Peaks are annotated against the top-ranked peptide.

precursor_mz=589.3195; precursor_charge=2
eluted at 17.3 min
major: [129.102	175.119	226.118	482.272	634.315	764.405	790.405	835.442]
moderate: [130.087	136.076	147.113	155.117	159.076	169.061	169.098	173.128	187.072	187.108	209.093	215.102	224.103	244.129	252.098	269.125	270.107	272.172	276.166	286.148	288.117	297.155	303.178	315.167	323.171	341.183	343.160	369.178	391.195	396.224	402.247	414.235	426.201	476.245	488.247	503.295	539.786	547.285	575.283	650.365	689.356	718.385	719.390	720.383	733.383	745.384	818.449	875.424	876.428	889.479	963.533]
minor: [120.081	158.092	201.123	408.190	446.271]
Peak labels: y7 at 835.442, y6 at 764.405, y1 at 175.119, y8++ at 482.272, y5 at 650.365, y4 at 503.295, b4-H2O at 396.224, b4 at 414.235, b2 at 215.102, a2 at 187.108, int DKA at 315.167, y2 at 303.178, y8 at 963.533, y2-NH3 at 286.148, y9++ at 539.786, y3 at 402.247, y1-NH3 at 158.092, F immonium at 120.081
Likeliest peptide: VDKANFTVQR [99%]
Mods: none; Chemical formula: C51H84N16O16; Monoisotopic mass: 1176.6251 Da; Mass error: -0.6 ppm; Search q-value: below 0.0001; From protein: Glycine N-acyltransferase-like protein Keg1 (Keg1, Q9DCY0); Residues: 264-273; Residues whose order the peaks leave open: none

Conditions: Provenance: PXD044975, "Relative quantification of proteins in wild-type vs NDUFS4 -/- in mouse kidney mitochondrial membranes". The sample was prepared from Mus musculus. The sample: material: kidney mitochondrial membranes; genotype: wild type; health: healthy; time: age 4-5 weeks. Protease used: trypsin. Spectra were acquired by HCD fragmentation; the instrument was Q Exactive HF.